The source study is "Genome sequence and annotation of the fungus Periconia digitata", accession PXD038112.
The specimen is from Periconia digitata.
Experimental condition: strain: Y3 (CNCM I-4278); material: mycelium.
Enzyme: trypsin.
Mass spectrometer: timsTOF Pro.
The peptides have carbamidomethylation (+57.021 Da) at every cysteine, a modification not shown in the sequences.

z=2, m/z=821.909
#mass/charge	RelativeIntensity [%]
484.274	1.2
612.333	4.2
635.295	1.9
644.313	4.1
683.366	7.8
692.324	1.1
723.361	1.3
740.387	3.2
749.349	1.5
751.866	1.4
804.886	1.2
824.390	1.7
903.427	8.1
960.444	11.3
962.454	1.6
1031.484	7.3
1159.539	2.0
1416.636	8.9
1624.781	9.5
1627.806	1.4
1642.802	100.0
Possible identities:
* LLEQQAGPGGGGSQSTR - 99%
Modifications: none
Chemical formula: C66H111N23O26
Share of listed intensity explained: 91%
Backbone bonds with an ion: 8 of 16
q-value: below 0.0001
Order taken from the database: P8-G9, G11-R17
Fragment annotation: 484.274 is b4, 612.333 is b5, 635.295 is y14-H2O++, 644.313 is y14++, 683.366 is b6, 692.324 is y7, 723.361 is b7-NH3, 740.387 is b7, 749.349 is y8, 903.427 is y10, 960.444 is y11, 1031.484 is y12, 1159.539 is y13, 1416.636 is y15, 1642.802 is prec